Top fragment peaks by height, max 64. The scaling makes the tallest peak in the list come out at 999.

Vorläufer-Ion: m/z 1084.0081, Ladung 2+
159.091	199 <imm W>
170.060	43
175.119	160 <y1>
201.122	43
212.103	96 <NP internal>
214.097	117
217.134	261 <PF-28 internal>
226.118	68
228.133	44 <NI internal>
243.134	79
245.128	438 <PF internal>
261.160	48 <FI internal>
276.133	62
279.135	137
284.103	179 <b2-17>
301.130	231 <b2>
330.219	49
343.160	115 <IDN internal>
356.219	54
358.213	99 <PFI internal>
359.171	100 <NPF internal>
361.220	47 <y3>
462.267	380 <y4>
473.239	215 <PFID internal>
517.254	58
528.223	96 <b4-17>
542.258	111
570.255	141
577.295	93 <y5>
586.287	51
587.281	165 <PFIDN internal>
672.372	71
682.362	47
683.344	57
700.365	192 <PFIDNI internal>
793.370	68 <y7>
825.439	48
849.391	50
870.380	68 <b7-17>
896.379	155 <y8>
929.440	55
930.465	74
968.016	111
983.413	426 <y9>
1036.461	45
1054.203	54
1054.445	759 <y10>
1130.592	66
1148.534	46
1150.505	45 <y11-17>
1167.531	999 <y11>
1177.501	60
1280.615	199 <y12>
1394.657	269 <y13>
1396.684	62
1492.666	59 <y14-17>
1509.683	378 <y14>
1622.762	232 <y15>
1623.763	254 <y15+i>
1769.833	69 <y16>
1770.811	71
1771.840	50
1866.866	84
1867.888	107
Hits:
1. WNPFIDNIIASCSEDTSVR: high
Formula: C94H143N25O32S; Theoretical neutral mass: 2166.0052 Da; Error: -1.6 ppm; Explained intensity: 77%; Cleavages seen: 15 of 18; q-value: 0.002; Source protein: Coronin (CORO2B, A0A6J2BB21); Species: Zalophus californianus

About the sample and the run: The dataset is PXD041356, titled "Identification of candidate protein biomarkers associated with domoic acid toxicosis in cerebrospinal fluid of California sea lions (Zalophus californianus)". Derived from Zalophus californianus. Post-mortem CSF (100 µg protein) lysed in SDS/TEAB, reduced with DTT, alkylated with chloroacetamide, S-Trap trypsin digestion, C18 cleanup; nano-LC C18 65 min gradient on Orbitrap Fusion Lumos, positive mode, DDA with HCD. Sample conditions: material: cerebrospinal fluid; setting: stranded animals in rehabilitation, collected post-mortem. Digestion of the proteins employed trypsin. Measurements were performed with Orbitrap Fusion Lumos as the instrument.